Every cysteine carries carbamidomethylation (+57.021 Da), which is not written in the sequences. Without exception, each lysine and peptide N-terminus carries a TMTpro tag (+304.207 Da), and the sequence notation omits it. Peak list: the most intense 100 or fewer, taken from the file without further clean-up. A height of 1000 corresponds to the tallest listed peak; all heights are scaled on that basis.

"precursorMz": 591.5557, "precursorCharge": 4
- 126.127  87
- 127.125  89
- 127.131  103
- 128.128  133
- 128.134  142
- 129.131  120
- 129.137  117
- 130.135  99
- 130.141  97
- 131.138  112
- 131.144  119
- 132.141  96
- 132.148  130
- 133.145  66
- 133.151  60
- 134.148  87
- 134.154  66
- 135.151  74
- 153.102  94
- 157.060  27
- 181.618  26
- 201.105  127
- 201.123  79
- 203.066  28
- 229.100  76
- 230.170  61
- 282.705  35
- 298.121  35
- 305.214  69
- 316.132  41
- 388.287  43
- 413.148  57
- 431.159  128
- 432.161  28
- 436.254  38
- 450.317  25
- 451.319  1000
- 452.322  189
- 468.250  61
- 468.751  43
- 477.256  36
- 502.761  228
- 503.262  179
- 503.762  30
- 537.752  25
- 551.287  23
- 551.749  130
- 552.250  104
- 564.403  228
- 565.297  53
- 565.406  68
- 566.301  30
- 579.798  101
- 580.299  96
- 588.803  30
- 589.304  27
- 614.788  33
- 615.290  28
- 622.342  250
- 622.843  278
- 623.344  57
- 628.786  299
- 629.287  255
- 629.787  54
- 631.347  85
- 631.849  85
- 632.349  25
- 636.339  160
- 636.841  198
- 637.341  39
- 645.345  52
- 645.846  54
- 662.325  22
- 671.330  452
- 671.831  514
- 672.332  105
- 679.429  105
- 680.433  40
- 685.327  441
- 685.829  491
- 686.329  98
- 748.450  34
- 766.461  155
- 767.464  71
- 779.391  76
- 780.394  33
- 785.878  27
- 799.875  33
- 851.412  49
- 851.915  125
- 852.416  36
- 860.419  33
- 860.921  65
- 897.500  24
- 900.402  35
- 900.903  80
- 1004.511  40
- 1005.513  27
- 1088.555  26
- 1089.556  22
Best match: MEVDRS(ph)PGLPMSDLK
Probability correct: 99%
Runners-up: none
Formula: C86[13C]14H170N21[15N]4O33PS2; Theoretical neutral mass: 2362.1923 Da; Mass error: +0.6 ppm; Backbone bonds with an ion: 12 of 14; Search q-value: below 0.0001; Species: Homo sapiens
Peak annotations: 126.127 = tag reporter, 127.125 = tag reporter, 127.131 = tag reporter, 128.128 = tag reporter, 128.134 = tag reporter, 129.131 = tag reporter, 129.137 = tag reporter, 130.135 = tag reporter, 130.141 = tag reporter, 131.138 = tag reporter, 131.144 = tag reporter, 132.141 = tag reporter, 132.148 = tag reporter, 133.145 = tag reporter, 133.151 = tag reporter, 134.148 = tag reporter, 134.154 = tag reporter, 135.151 = tag reporter, 201.105 = internal PM-CO, 203.066 = internal SD, 229.100 = internal PM, 282.705 = y(2)^2, 298.121 = internal PMS-H2O, 305.214 = intact tag, 316.132 = internal PMS, 431.159 = internal PMSD, 432.161 = internal PMSD 13C, 436.254 = b(1), 451.319 = y(1), 452.322 = y(1) 13C, 468.250 = b(5)^2, 468.751 = b(5)^2 13C, 502.761 = b(6)-H3PO4^2, 503.262 = b(6)-H3PO4^2 13C, 503.762 = b(6)-H3PO4^2 13C2, 551.287 = b(7)-H3PO4^2, 551.749 = b(6)^2, 552.250 = b(6)^2 13C, 564.403 = y(2), 565.297 = b(2), 565.406 = y(2) 13C, 566.301 = b(2) 13C, 579.798 = b(8)-H3PO4^2, 580.299 = b(8)-H3PO4^2 13C, 622.843 = y(9)-NH3^2, 623.344 = y(9)-NH3^2 13C, 628.786 = b(8)^2, 629.287 = b(8)^2 13C, 629.787 = b(8)^2 13C2, 636.339 = b(9)-H3PO4^2, 636.841 = b(9)-H3PO4^2 13C, 637.341 = b(9)-H3PO4^2 13C2, 679.429 = y(3), 680.433 = y(3) 13C, 685.327 = b(9)^2, 685.829 = b(9)^2 13C, 686.329 = b(9)^2 13C2, 748.450 = y(4)-H2O, 766.461 = y(4), 767.464 = y(4) 13C, 779.391 = b(4), 780.394 = b(4) 13C, 851.412 = b(13)-H3PO4^2, 897.500 = y(5), 900.402 = b(13)^2, 1004.511 = b(6)-H3PO4, 1005.513 = b(6)-H3PO4 13C

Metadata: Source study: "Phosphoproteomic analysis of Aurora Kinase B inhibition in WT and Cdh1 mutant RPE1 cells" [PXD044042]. Origin (species): Homo sapiens. Recorded for this sample: strain: RPE1; material: cells; tmt mix: wild type and Cdh1 mutant, barasertib and untreated. The proteins had been digested by trypsin. The instrument was Orbitrap Eclipse, and the fragmentation method was HCD.